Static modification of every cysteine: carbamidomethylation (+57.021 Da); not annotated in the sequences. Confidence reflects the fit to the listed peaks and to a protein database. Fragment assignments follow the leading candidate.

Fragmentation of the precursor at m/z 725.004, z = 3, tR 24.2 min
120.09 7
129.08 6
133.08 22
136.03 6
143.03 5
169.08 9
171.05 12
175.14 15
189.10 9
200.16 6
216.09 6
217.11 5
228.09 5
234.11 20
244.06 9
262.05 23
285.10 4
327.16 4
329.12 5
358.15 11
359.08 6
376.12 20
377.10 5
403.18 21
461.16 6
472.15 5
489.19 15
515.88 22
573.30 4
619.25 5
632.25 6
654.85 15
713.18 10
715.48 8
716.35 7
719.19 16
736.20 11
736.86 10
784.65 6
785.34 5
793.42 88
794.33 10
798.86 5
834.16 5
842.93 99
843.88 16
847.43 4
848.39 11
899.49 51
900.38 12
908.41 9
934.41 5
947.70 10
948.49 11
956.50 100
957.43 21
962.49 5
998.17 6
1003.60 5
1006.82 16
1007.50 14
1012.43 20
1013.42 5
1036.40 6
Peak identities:
- a_1, 133.08
- Imm-Y, 136.03
- y_1, 175.14
- a_2, 234.11
- b_2-H2O, 244.06
- b_2, 262.05
- b_3-H2O, 358.15
- b_3, 376.12
- b_3 iso1, 377.10
- y_3, 403.18
- a_4, 461.16
- b_4-NH3, 472.15
- b_4, 489.19
- y_8^2+, 515.88
- y_9^2+, 573.30
- y_5, 632.25
- y_10^2+, 654.85
- precursor-H2O^3+, 719.19
- y_11^2+, 736.20
- y_12^2+, 793.42
- y_13^2+, 842.93
- b_7-H2O, 847.43
- b_7-NH3, 848.39
- y_14^2+, 899.49
- y_15^2+, 956.50
- y_16^2+, 1006.82
Suggested sequence: CTNLVNYYDRLENDVER
Confidence: 0.99
Modifications: only the fixed ones
Backbone bonds with an ion: 12 of 16
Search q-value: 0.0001
Observed mass: 2171.990 Da

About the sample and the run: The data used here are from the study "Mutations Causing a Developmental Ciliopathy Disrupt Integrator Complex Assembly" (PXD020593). Species in the dataset: Drosophila melanogaster and Homo sapiens. Proteolysis was carried out with trypsin. The instrument in this experiment was Orbitrap Fusion. Low-resolution MS/MS; allow 0.5 m/z on fragment masses.